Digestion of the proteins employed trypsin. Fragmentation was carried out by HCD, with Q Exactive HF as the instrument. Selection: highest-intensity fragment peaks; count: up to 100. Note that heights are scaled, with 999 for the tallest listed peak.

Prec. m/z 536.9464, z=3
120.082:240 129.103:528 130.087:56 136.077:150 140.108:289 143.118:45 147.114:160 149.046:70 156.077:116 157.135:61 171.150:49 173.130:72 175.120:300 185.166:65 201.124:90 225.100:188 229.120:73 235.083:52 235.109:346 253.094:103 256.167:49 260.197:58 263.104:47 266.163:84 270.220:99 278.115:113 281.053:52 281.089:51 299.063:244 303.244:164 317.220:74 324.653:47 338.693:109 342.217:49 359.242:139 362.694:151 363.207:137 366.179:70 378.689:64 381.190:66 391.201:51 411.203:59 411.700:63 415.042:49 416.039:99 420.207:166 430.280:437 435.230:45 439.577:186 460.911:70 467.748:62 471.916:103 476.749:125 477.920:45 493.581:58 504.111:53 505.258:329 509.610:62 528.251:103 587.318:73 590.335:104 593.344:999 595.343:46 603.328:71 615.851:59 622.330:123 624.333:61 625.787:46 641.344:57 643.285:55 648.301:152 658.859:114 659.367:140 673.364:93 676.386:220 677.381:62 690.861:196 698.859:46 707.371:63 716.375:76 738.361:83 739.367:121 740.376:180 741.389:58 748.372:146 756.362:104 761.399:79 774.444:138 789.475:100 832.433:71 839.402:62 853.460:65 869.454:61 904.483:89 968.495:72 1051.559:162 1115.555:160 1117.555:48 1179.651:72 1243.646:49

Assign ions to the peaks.
175.120 is y1, 359.242 is y2, 430.280 is y3, 593.344 is y4, 740.376 is y5, 853.460 is y6, 968.495 is y7, 1115.555 is y8, 1243.646 is y9, 622.330 is y9(2+), 690.861 is y10(2+), 460.911 is y10(3+), 748.372 is y11(2+), 229.120 is b2, 366.179 is b3, 641.344 is b5, 756.362 is b6, 378.689 is b6(2+), 869.454 is b7, 435.230 is b7(2+), 342.217 is y2-NH3, 1051.559 is y8-CH4SO, 1179.651 is y9-CH4SO, 590.335 is y9-CH4SO(2+), 658.859 is y10-CH4SO(2+), 716.375 is y11-CH4SO(2+), 739.367 is y11-H2O(2+), 738.361 is b6-H2O, 201.124 is a2, 381.190 is internal DHK, 391.201 is internal KFD, 120.082 is F immonium, 136.077 is Y immonium

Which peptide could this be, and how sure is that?
- LDHKFDLM(ox)YAK(prop)R (90%)